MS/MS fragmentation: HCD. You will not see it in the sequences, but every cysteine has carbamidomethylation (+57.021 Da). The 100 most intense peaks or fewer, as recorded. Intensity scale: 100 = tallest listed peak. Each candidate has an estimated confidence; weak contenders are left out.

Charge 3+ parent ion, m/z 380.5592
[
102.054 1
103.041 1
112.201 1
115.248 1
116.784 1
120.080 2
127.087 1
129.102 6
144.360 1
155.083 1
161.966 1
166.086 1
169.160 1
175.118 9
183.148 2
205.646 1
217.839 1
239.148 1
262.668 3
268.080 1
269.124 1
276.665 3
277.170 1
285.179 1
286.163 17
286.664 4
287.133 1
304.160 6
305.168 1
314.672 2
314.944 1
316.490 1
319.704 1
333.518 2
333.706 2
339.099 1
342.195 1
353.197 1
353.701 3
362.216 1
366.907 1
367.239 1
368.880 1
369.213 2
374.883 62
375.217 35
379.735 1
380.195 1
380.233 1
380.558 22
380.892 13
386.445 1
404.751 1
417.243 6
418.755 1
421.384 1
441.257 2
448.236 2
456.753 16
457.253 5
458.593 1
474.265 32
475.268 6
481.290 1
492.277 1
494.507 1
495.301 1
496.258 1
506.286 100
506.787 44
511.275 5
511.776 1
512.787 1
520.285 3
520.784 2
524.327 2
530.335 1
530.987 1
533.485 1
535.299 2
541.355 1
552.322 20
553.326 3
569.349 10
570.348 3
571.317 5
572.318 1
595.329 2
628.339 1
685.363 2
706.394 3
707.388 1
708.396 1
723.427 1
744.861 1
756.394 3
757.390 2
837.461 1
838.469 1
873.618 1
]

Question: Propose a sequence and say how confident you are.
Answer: KVRAGGPGLER
Estimated confidence: 0.99

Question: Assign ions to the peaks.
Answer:
506.286 → y10 2+
374.883 → parent-NH3 3+
506.787 → y10 2+ 13C
375.217 → parent-NH3 3+ 13C
474.265 → y4
380.558 → parent 3+
552.322 → b6-NH3
286.163 → y5 2+
456.753 → y9 2+
380.892 → parent 3+ 13C
569.349 → b6
175.118 → y1
417.243 → y3
304.160 → y2
475.268 → y4 13C
457.253 → y9 2+ 13C
571.317 → y5
286.664 → y5 2+ 13C
553.326 → b6-NH3 13C
756.394 → y8
353.701 → b8-NH3 2+
276.665 → b6-NH3 2+
706.394 → b8-NH3
570.348 → b6 13C
685.363 → y7
448.236 → y9-NH3 2+
314.672 → y6 2+
333.706 → b7 2+
628.339 → y6
495.301 → b5-NH3
287.133 → y2-NH3
541.355 → a6
418.755 → b9 2+
285.179 → b6 2+
723.427 → b8
102.054 → imm E
269.124 → int GGPG
572.318 → y5 13C
362.216 → b8 2+
277.170 → b6-NH3 2+ 13C

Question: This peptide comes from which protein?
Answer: Filamin-A (FLNA, P21333), residues 2240 to 2250; the same sequence is also encoded elsewhere (other genes: 1).